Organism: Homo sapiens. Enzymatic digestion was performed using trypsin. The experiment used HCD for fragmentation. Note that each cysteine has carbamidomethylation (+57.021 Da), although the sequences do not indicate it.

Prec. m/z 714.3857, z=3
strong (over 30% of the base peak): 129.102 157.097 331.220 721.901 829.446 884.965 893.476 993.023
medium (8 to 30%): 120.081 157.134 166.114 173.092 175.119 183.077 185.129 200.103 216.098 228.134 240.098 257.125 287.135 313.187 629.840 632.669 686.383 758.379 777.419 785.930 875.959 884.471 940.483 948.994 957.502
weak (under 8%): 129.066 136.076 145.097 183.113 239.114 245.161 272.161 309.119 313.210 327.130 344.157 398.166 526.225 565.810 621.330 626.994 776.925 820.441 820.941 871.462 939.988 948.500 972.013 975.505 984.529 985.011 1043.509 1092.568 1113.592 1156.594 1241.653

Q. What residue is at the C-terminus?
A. Arginine, i.e. R.

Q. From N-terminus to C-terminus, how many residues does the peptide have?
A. 18 amino acid residues.

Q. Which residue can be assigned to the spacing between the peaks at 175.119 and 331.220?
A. The distance between the peaks is 156.101, which fits the residue mass of arginine (R), 156.101.

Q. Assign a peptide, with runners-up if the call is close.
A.
  (+43.01)-LAQQSQALQELISELDRR (0.99)

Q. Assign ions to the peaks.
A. 129.102 (a1) | 157.097 (b1) | 157.134 (int(AL-28)) | 166.114 (y2^2) | 175.119 (y1) | 185.129 (int(AL)) | 200.103 (int(AQ)) | 216.098 (int(QS)) | 228.134 (b2) | 257.125 (int(QQ)) | 287.135 (int(SQA)) | 313.187 (int(QAL)) | 313.210 (y2-18) | 331.220 (y2) | 344.157 (int(QQS)) | 565.810 (y9^2) | 621.330 (y10-17^2) | 629.840 (y10^2) | 686.383 (y11^2) | 721.901 (y12^2) | 758.379 (y6-17) | 776.925 (y13-18^2) | 777.419 (y13-17^2) | 785.930 (y13^2) | 820.441 (y14-18^2) | 820.941 (y14-17^2) | 829.446 (y14^2) | 871.462 (y7-17) | 884.471 (y15-18^2) | 884.965 (y15-17^2) | 893.476 (y15^2) | 948.500 (y16-18^2) | 948.994 (y16-17^2) | 957.502 (y16^2) | 975.505 (b17-17^2) | 993.023 (y17^2) | 1113.592 (y9-17) | 1241.653 (y10-17)

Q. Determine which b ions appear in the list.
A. b1 and b2.

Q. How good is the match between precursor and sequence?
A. Theory gives m/z 714.3818; the error is then +5.4 ppm.

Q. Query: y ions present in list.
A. y1, y2, y9, y10, y11, y12, y13, y14, y15, y16 and y17.

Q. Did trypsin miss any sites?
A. Yes, 1; the enzyme did not cut after R17.